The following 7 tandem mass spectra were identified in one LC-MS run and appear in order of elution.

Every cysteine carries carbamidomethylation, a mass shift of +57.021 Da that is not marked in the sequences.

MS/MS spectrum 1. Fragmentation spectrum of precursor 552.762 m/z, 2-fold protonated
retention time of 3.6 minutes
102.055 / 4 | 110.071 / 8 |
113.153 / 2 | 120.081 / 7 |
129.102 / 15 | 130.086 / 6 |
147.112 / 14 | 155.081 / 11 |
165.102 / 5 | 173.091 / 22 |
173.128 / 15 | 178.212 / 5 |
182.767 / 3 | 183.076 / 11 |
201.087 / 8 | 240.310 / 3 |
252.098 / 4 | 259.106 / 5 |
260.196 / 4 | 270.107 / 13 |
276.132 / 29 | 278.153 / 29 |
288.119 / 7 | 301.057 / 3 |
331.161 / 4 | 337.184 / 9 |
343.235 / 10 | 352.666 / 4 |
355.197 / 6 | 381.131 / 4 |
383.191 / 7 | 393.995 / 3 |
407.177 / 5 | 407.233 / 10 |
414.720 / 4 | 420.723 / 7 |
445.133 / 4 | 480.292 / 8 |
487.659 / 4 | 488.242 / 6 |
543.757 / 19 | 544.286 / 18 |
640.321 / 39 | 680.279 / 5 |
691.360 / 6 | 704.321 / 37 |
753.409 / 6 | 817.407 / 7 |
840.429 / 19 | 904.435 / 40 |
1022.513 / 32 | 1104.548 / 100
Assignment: EASICHM(ox)LK
Match confidence: high, 99%
Labelled peaks:
102.055 / 4 [a1] | 110.071 / 8 [imm(H)] |
113.153 / 2 [?] | 120.081 / 7 [?] |
129.102 / 15 [y1-H2O] | 130.086 / 6 [y1-NH3] |
147.112 / 14 [y1] | 155.081 / 11 [?] |
165.102 / 5 [?] | 173.091 / 22 [a2] |
173.128 / 15 [?] | 178.212 / 5 [?] |
182.767 / 3 [?] | 183.076 / 11 [b2-H2O] |
201.087 / 8 [b2] | 240.310 / 3 [?] |
252.098 / 4 [?] | 259.106 / 5 [?] |
260.196 / 4 [y2] | 270.107 / 13 [b3-H2O] |
276.132 / 29 [?] | 278.153 / 29 [?] |
288.119 / 7 [b3] | 301.057 / 3 [?] |
331.161 / 4 [?] | 337.184 / 9 [?] |
343.235 / 10 [y3-CH4SO] | 352.666 / 4 [y5++] |
355.197 / 6 [?] | 381.131 / 4 [?] |
383.191 / 7 [b4-H2O] | 393.995 / 3 [?] |
407.177 / 5 [?] | 407.233 / 10 [y3] |
414.720 / 4 [?] | 420.723 / 7 [?] |
445.133 / 4 [internal CHM(ox)] | 480.292 / 8 [y4-CH4SO] |
487.659 / 4 [?] | 488.242 / 6 [y8++] |
543.757 / 19 [parent-H2O++] | 544.286 / 18 [y4] |
640.321 / 39 [y5-CH4SO] | 680.279 / 5 [b6-H2O] |
691.360 / 6 [?] | 704.321 / 37 [y5] |
753.409 / 6 [y6-CH4SO] | 817.407 / 7 [y6] |
840.429 / 19 [?] | 904.435 / 40 [y7] |
1022.513 / 32 [?] | 1104.548 / 100 [?]

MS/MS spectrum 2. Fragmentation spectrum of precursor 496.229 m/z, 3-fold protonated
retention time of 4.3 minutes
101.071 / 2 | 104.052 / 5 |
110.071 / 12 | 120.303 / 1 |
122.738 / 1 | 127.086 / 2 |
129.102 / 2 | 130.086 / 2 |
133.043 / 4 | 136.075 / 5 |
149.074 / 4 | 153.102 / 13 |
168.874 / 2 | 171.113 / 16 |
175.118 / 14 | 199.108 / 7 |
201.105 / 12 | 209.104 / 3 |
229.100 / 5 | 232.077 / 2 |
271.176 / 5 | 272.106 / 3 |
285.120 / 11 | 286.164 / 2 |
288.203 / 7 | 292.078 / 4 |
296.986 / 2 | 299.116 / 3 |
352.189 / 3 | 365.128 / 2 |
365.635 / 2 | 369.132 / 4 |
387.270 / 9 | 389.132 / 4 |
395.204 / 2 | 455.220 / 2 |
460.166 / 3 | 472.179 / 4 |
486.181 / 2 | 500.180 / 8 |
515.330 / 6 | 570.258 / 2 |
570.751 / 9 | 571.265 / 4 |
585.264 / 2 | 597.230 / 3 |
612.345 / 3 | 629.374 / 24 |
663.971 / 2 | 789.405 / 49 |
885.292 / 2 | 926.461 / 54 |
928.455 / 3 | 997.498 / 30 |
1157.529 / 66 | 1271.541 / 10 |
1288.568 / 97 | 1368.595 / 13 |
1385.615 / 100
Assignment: TPMCAHCNQVIR
Match confidence: high, 99%
Labelled peaks:
101.071 / 2 [imm(Q)] | 104.052 / 5 [imm(M)] |
110.071 / 12 [imm(H)] | 120.303 / 1 [?] |
122.738 / 1 [?] | 127.086 / 2 [?] |
129.102 / 2 [?] | 130.086 / 2 [?] |
133.043 / 4 [imm(C(cam))] | 136.075 / 5 [?] |
149.074 / 4 [?] | 153.102 / 13 [?] |
168.874 / 2 [?] | 171.113 / 16 [a2] |
175.118 / 14 [y1] | 199.108 / 7 [b2] |
201.105 / 12 [internal PM-CO] | 209.104 / 3 [internal AH] |
229.100 / 5 [internal PM] | 232.077 / 2 [?] |
271.176 / 5 [y2-NH3] | 272.106 / 3 [?] |
285.120 / 11 [?] | 286.164 / 2 [?] |
288.203 / 7 [y2] | 292.078 / 4 [internal MC] |
296.986 / 2 [?] | 299.116 / 3 [?] |
352.189 / 3 [?] | 365.128 / 2 [?] |
365.635 / 2 [?] | 369.132 / 4 [internal CAH] |
387.270 / 9 [y3] | 389.132 / 4 [internal PMC] |
395.204 / 2 [y6++] | 455.220 / 2 [y7-NH3++] |
460.166 / 3 [internal PMCA] | 472.179 / 4 [?] |
486.181 / 2 [?] | 500.180 / 8 [?] |
515.330 / 6 [y4] | 570.258 / 2 [?] |
570.751 / 9 [y9-NH3++] | 571.265 / 4 [?] |
585.264 / 2 [?] | 597.230 / 3 [internal PMCAH] |
612.345 / 3 [y5-NH3] | 629.374 / 24 [y5] |
663.971 / 2 [?] | 789.405 / 49 [y6] |
885.292 / 2 [?] | 926.461 / 54 [y7] |
928.455 / 3 [?] | 997.498 / 30 [y8] |
1157.529 / 66 [y9] | 1271.541 / 10 [y10-NH3] |
1288.568 / 97 [y10] | 1368.595 / 13 [y11-NH3] |
1385.615 / 100 [y11]

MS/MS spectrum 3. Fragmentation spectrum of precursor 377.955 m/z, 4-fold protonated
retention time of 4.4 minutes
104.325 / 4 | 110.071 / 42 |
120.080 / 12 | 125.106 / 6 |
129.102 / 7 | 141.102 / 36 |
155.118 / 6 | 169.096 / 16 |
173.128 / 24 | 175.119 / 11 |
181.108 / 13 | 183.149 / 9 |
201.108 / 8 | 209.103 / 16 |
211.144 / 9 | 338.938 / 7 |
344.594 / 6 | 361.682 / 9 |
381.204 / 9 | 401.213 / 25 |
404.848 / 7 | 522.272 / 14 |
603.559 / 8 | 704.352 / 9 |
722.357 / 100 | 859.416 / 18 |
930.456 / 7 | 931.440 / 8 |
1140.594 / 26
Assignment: LSPAPLAHPSHPER
Match confidence: high, 99%
Labelled peaks:
104.325 / 4 [?] | 110.071 / 42 [imm(H)] |
120.080 / 12 [?] | 125.106 / 6 [?] |
129.102 / 7 [?] | 141.102 / 36 [internal PA-CO] |
155.118 / 6 [?] | 169.096 / 16 [internal PA] |
173.128 / 24 [a2] | 175.119 / 11 [y1] |
181.108 / 13 [internal AH-CO] | 183.149 / 9 [internal PL-CO] |
201.108 / 8 [y3++] | 209.103 / 16 [internal AH] |
211.144 / 9 [internal PL] | 338.938 / 7 [?] |
344.594 / 6 [?] | 361.682 / 9 [y6++] |
381.204 / 9 [?] | 401.213 / 25 [y3] |
404.848 / 7 [?] | 522.272 / 14 [y9++] |
603.559 / 8 [?] | 704.352 / 9 [y6-H2O] |
722.357 / 100 [y6] | 859.416 / 18 [y7] |
930.456 / 7 [y8] | 931.440 / 8 [?] |
1140.594 / 26 [y10]

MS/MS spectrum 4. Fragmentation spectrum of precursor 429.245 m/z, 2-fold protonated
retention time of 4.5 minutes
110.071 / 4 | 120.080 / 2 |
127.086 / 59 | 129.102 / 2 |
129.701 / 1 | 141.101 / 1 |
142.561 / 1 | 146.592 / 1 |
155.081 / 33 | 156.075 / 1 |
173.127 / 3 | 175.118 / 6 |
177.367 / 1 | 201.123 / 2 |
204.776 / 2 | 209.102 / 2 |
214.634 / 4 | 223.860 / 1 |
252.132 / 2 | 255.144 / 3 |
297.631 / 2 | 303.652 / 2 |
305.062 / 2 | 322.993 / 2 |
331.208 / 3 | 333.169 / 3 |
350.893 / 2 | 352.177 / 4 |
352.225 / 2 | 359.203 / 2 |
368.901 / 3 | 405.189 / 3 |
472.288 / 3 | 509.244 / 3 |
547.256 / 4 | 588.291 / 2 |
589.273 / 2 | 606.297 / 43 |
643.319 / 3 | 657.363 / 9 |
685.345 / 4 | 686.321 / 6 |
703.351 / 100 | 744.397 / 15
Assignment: ISGQLSPR
Match confidence: fairly high, 90%
Labelled peaks:
110.071 / 4 [?] | 120.080 / 2 [?] |
127.086 / 59 [?] | 129.102 / 2 [?] |
129.701 / 1 [?] | 141.101 / 1 [?] |
142.561 / 1 [?] | 146.592 / 1 [?] |
155.081 / 33 [?] | 156.075 / 1 [?] |
173.127 / 3 [a2] | 175.118 / 6 [y1] |
177.367 / 1 [?] | 201.123 / 2 [b2] |
204.776 / 2 [?] | 209.102 / 2 [?] |
214.634 / 4 [?] | 223.860 / 1 [?] |
252.132 / 2 [?] | 255.144 / 3 [y2-NH3] |
297.631 / 2 [?] | 303.652 / 2 [?] |
305.062 / 2 [?] | 322.993 / 2 [?] |
331.208 / 3 [?] | 333.169 / 3 [?] |
350.893 / 2 [?] | 352.177 / 4 [?] |
352.225 / 2 [?] | 359.203 / 2 [y3] |
368.901 / 3 [?] | 405.189 / 3 [?] |
472.288 / 3 [y4] | 509.244 / 3 [?] |
547.256 / 4 [?] | 588.291 / 2 [?] |
589.273 / 2 [?] | 606.297 / 43 [?] |
643.319 / 3 [?] | 657.363 / 9 [y6] |
685.345 / 4 [?] | 686.321 / 6 [?] |
703.351 / 100 [?] | 744.397 / 15 [y7]

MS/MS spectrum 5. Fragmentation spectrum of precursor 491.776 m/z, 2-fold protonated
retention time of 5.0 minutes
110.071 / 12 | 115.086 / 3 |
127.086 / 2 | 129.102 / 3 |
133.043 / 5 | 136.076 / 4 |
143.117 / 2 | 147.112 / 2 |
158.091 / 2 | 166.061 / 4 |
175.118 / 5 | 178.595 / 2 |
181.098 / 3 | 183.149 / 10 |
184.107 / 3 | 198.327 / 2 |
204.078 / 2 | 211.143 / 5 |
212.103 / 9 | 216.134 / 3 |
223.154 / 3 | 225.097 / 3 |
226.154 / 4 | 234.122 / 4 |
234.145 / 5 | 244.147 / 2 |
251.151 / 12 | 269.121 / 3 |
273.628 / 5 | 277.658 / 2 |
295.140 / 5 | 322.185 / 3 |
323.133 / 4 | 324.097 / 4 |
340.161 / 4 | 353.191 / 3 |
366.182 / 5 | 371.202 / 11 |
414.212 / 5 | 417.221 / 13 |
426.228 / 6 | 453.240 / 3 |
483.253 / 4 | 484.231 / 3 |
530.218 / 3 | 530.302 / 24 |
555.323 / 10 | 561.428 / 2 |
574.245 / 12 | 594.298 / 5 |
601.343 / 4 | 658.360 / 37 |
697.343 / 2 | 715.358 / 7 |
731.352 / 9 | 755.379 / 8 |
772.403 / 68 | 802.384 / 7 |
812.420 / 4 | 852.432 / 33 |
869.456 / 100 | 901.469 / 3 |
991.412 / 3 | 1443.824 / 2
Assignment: LPNGALQNR
Match confidence: high, 99%
Labelled peaks:
110.071 / 12 [?] | 115.086 / 3 [?] |
127.086 / 2 [?] | 129.102 / 3 [?] |
133.043 / 5 [?] | 136.076 / 4 [?] |
143.117 / 2 [?] | 147.112 / 2 [?] |
158.091 / 2 [y1-NH3] | 166.061 / 4 [?] |
175.118 / 5 [y1] | 178.595 / 2 [?] |
181.098 / 3 [?] | 183.149 / 10 [a2] |
184.107 / 3 [internal PN-CO] | 198.327 / 2 [?] |
204.078 / 2 [?] | 211.143 / 5 [b2] |
212.103 / 9 [internal PN] | 216.134 / 3 [?] |
223.154 / 3 [?] | 225.097 / 3 [?] |
226.154 / 4 [?] | 234.122 / 4 [?] |
234.145 / 5 [?] | 244.147 / 2 [?] |
251.151 / 12 [?] | 269.121 / 3 [internal PNG] |
273.628 / 5 [?] | 277.658 / 2 [?] |
295.140 / 5 [?] | 322.185 / 3 [?] |
323.133 / 4 [?] | 324.097 / 4 [?] |
340.161 / 4 [internal PNGA] | 353.191 / 3 [?] |
366.182 / 5 [?] | 371.202 / 11 [?] |
414.212 / 5 [?] | 417.221 / 13 [y3] |
426.228 / 6 [?] | 453.240 / 3 [b5] |
483.253 / 4 [?] | 484.231 / 3 [?] |
530.218 / 3 [?] | 530.302 / 24 [y4] |
555.323 / 10 [?] | 561.428 / 2 [?] |
574.245 / 12 [?] | 594.298 / 5 [?] |
601.343 / 4 [y5] | 658.360 / 37 [y6] |
697.343 / 2 [?] | 715.358 / 7 [?] |
731.352 / 9 [?] | 755.379 / 8 [y7-NH3] |
772.403 / 68 [y7] | 802.384 / 7 [?] |
812.420 / 4 [?] | 852.432 / 33 [y8-NH3] |
869.456 / 100 [y8] | 901.469 / 3 [?] |
991.412 / 3 [?] | 1443.824 / 2 [?]

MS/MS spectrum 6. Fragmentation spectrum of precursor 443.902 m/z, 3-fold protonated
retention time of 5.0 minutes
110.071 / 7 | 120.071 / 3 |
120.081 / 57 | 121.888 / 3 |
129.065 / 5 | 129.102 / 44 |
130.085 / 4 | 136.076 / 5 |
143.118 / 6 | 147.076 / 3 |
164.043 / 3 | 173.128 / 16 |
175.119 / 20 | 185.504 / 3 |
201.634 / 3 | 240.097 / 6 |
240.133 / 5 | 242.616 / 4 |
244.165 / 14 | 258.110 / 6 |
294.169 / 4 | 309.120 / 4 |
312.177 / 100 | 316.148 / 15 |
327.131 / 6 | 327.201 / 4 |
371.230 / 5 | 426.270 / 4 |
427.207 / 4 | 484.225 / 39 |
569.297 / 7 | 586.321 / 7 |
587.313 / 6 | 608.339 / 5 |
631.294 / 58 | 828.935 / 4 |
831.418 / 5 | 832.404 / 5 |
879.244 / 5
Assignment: LKEQSIFGDHR
Match confidence: high, 98%
Labelled peaks:
110.071 / 7 [imm(H)] | 120.071 / 3 [?] |
120.081 / 57 [imm(F)] | 121.888 / 3 [?] |
129.065 / 5 [?] | 129.102 / 44 [?] |
130.085 / 4 [?] | 136.076 / 5 [?] |
143.118 / 6 [?] | 147.076 / 3 [?] |
164.043 / 3 [?] | 173.128 / 16 [?] |
175.119 / 20 [y1] | 185.504 / 3 [?] |
201.634 / 3 [?] | 240.097 / 6 [internal EQ-H2O] |
240.133 / 5 [?] | 242.616 / 4 [y4++] |
244.165 / 14 [?] | 258.110 / 6 [internal EQ] |
294.169 / 4 [y2-H2O] | 309.120 / 4 [?] |
312.177 / 100 [y2] | 316.148 / 15 [y5++] |
327.131 / 6 [?] | 327.201 / 4 [?] |
371.230 / 5 [b3] | 426.270 / 4 [?] |
427.207 / 4 [y3] | 484.225 / 39 [y4] |
569.297 / 7 [b5-NH3] | 586.321 / 7 [b5] |
587.313 / 6 [?] | 608.339 / 5 [?] |
631.294 / 58 [y5] | 828.935 / 4 [?] |
831.418 / 5 [y7] | 832.404 / 5 [?] |
879.244 / 5 [?]

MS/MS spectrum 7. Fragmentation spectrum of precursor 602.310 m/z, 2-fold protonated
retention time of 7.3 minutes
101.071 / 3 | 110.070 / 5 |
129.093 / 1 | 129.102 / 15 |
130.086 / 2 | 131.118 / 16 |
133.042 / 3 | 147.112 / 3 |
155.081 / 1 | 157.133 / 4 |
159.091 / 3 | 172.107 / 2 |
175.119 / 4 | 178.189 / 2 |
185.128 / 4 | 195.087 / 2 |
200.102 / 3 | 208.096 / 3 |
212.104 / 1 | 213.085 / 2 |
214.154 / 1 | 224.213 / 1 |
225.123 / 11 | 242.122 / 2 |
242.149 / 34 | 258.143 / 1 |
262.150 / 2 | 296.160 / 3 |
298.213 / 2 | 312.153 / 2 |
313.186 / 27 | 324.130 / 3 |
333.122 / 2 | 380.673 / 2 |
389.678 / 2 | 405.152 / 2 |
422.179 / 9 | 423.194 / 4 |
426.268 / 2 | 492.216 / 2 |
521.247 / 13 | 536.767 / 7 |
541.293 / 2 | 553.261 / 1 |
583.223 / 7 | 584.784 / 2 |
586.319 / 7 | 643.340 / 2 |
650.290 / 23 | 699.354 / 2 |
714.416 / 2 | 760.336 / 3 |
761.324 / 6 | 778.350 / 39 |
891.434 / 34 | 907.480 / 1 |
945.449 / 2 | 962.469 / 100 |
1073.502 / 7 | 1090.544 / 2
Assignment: LQALQEVCSR
Match confidence: high, 99%
Labelled peaks:
101.071 / 3 [imm(Q)] | 110.070 / 5 [?] |
129.093 / 1 [?] | 129.102 / 15 [?] |
130.086 / 2 [?] | 131.118 / 16 [?] |
133.042 / 3 [imm(C(cam))] | 147.112 / 3 [?] |
155.081 / 1 [?] | 157.133 / 4 [internal AL-CO] |
159.091 / 3 [?] | 172.107 / 2 [internal QA-CO] |
175.119 / 4 [y1] | 178.189 / 2 [?] |
185.128 / 4 [internal AL] | 195.087 / 2 [?] |
200.102 / 3 [internal QA] | 208.096 / 3 [?] |
212.104 / 1 [?] | 213.085 / 2 [?] |
214.154 / 1 [a2] | 224.213 / 1 [?] |
225.123 / 11 [b2-NH3] | 242.122 / 2 [?] |
242.149 / 34 [b2] | 258.143 / 1 [?] |
262.150 / 2 [y2] | 296.160 / 3 [b3-NH3] |
298.213 / 2 [?] | 312.153 / 2 [?] |
313.186 / 27 [b3] | 324.130 / 3 [?] |
333.122 / 2 [?] | 380.673 / 2 [y6-H2O++] |
389.678 / 2 [y6++] | 405.152 / 2 [y3-NH3] |
422.179 / 9 [y3] | 423.194 / 4 [?] |
426.268 / 2 [b4] | 492.216 / 2 [?] |
521.247 / 13 [y4] | 536.767 / 7 [y9-H2O++] |
541.293 / 2 [?] | 553.261 / 1 [?] |
583.223 / 7 [?] | 584.784 / 2 [?] |
586.319 / 7 [?] | 643.340 / 2 [?] |
650.290 / 23 [y5] | 699.354 / 2 [?] |
714.416 / 2 [?] | 760.336 / 3 [y6-H2O] |
761.324 / 6 [y6-NH3] | 778.350 / 39 [y6] |
891.434 / 34 [y7] | 907.480 / 1 [?] |
945.449 / 2 [y8-NH3] | 962.469 / 100 [y8] |
1073.502 / 7 [y9-NH3] | 1090.544 / 2 [?]

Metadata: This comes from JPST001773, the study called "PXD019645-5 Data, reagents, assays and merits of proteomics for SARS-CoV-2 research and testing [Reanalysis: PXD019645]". The proteins had been digested by trypsin. The spectra were recorded on Orbitrap Fusion Lumos.